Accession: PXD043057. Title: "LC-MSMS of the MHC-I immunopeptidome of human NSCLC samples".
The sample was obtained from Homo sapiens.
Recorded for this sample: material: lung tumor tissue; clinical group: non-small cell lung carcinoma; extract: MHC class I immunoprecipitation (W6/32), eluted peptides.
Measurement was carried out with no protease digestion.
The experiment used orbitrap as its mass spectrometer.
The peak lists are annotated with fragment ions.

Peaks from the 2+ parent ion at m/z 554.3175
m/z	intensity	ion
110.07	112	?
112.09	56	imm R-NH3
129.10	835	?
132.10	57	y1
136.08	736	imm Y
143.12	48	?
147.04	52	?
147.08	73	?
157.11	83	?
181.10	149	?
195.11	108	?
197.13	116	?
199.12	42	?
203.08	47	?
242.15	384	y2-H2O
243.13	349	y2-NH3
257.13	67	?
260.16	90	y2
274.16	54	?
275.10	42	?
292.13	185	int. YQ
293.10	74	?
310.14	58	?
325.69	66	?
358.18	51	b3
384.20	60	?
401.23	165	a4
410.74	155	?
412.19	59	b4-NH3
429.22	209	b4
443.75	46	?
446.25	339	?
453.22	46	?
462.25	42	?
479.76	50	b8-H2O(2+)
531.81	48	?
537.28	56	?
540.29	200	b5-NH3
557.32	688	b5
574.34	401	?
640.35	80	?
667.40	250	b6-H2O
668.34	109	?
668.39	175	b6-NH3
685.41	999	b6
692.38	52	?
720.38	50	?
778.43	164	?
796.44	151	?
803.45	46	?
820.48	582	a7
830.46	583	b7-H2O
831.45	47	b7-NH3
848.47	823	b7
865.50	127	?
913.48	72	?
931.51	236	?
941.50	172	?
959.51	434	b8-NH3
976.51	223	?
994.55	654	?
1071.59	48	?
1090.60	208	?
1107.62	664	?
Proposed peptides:
1. RSNAKKYQL: 99%
PTMs: none
Calculated monoisotopic mass: 1106.6196 Da
Intensity explained: 53%
Bond coverage: 6 of 8
Protein match: Lon protease homolog 2, peroxisomal (LONP2, Q86WA8)
Residues: 705-713
Precursor neutral mass: 1106.620 Da
Order taken from the database: R1-N3